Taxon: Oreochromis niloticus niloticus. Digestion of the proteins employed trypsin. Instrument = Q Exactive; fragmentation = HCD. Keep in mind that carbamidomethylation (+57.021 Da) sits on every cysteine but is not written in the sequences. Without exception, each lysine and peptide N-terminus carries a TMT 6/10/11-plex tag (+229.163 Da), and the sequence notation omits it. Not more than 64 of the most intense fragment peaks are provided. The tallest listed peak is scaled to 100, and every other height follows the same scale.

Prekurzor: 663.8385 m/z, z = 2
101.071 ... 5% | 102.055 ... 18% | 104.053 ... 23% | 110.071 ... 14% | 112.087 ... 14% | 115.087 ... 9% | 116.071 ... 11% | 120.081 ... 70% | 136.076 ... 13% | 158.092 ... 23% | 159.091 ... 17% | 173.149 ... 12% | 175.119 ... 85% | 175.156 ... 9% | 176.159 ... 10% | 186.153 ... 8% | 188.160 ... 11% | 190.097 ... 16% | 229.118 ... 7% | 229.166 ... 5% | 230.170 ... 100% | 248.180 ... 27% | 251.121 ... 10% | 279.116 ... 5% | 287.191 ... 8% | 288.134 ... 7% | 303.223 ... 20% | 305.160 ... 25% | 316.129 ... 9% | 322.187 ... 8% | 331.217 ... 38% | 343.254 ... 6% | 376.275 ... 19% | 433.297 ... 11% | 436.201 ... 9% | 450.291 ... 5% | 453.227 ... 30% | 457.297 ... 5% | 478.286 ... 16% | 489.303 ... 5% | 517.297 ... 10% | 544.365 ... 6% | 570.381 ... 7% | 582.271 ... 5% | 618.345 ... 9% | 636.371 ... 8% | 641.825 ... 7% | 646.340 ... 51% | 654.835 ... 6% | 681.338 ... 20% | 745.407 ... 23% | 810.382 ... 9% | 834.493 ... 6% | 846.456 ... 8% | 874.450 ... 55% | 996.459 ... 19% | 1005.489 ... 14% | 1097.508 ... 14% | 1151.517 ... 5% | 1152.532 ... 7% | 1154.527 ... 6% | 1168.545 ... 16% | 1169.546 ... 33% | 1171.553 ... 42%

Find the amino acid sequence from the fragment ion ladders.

Taking the precursor at m/z 663.8385 with its charge of 2+, we get a neutral mass of 1325.662 Da.

The y series is read from the C-terminus and starts from water plus a proton (19.018):
y1 175.119: +156.101 = R
y2 322.187: +147.068 = F
y3 453.227: +131.040 = M
y4 582.271: +129.044 = E
y5 681.338: +99.067 = V
y6 810.382: +129.044 = E
y7 996.459: +186.077 = W
Taking the last y ion from MH+ leaves 330.21 = T with the terminal +229.16

b fragments, read from the N-terminus, starting with one proton (1.007):
b1 331.217: +330.210 = T with the terminal +229.16
b2 517.297: +186.080 = W
b3 646.340: +129.043 = E
b4 745.407: +99.067 = V
b5 874.450: +129.043 = E
b6 1005.489: +131.039 = M
(MH+ - H2O) less the final b ion: 303.17 = a gap that may be F + R (this step gives no order)

For the matched peptide, TWEVEMFR, the calculated mass is 1325.664 Da.

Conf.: secure
Labelled peaks: 102.06: immonium E, 104.05: immonium M, 112.09: immonium R-NH3, 120.08: immonium F, 158.09: y1-NH3, 159.09: immonium W, 175.12: y1, 229.12: int(EV), 230.17: cleaved tag, 251.12: int(MF-CO), 279.12: int(MF), 288.13: int(WE-CO), 303.22: a1, 305.16: y2-NH3, 316.13: int(WE), 322.19: y2, 331.22: b1, 436.20: y3-NH3, 453.23: y3, 489.30: a2, 517.30: b2, 582.27: y4, 618.35: a3, 646.34: b3, 654.84: precursor-H2O(2+), 681.34: y5, 745.41: b4, 810.38: y6, 846.46: a5, 874.45: b5, 996.46: y7, 1005.49: b6